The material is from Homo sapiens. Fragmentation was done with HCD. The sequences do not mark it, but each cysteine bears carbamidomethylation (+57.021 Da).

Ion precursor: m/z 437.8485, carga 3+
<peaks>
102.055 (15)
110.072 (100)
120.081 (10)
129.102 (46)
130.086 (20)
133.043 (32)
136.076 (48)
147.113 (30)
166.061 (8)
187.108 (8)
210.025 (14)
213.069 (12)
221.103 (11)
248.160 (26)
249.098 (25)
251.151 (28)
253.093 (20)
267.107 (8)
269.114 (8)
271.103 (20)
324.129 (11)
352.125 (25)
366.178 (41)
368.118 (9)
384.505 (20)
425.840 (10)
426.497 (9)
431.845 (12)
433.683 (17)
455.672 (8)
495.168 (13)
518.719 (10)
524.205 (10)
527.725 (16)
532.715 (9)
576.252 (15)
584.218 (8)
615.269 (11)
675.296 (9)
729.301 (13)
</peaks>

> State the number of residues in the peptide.
A total of 11 residues.

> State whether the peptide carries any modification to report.
No modifications to list.

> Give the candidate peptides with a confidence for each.
CPSTHSEELHD
Chance of being right: 99%

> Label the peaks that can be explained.
imm(E) 102.055
imm(H) 110.072
a1 133.043
y2-H2O 253.093
y2 271.103
y3-H2O 366.178
y10 3+ 384.505
parent-H2O 3+ 431.845
y7 2+ 433.683
b8-H2O 2+ 455.672
y9-H2O 2+ 518.719
y9 2+ 527.725
y10 2+ 576.252
y6 729.301